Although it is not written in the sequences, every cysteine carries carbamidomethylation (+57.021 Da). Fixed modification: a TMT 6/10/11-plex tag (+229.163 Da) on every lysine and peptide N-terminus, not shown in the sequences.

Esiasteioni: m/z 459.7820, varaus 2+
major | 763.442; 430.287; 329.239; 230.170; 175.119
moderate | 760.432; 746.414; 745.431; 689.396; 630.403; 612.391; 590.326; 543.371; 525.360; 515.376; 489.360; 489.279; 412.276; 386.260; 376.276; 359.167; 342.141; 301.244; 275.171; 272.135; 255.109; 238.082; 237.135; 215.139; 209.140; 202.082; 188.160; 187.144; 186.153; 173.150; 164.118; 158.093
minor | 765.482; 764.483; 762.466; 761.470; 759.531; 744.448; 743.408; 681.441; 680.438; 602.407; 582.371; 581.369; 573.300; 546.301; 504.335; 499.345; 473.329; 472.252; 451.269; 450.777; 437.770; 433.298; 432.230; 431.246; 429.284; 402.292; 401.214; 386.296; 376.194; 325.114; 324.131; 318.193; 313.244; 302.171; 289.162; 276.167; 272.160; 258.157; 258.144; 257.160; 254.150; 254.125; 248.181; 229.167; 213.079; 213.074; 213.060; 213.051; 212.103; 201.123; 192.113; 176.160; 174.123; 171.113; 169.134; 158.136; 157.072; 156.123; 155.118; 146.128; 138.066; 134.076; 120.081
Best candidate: VTLSGGR, 95%
Mods: only the fixed ones | Formula: C36[13C]4H72N11[15N]O12 | Monoisotopic mass: 917.5497 Da | Source protein: Tetratricopeptide repeat protein 36 (Ttc36, Q8VBW8) | Protein positions: 109-115 | Taxon: Mus musculus | Neutral mass: 917.549 Da | Residues the ladder does not order: none
Peaks accounted for: 230.17 whole tag | 175.12 y1 | 430.29 b2 | 329.24 b1 | 158.09 y1-NH3 | 543.37 b3 | 590.33 y6 | 301.24 a1 | 272.14 y3-NH3 | 359.17 y4-NH3 | 630.40 b4 | 515.38 a3 | 202.08 int SGG | 412.28 b2-H2O | 525.36 b3-H2O | 489.28 y5 | 612.39 b4-H2O | 376.19 y4 | 573.30 y6-NH3 | 402.29 a2 | 472.25 y5-NH3 | 450.78 precursor-H2O++ | 289.16 y3 | 602.41 a4 | 451.27 precursor-NH3++ | 258.14 int LSG | 302.17 int TLS | 744.45 b6

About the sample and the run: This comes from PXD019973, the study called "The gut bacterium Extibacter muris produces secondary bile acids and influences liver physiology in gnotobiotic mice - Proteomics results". The specimen is from Mus musculus. Experimental condition: material: liver. The enzyme used for digestion was trypsin. Which instrument? Q Exactive HF.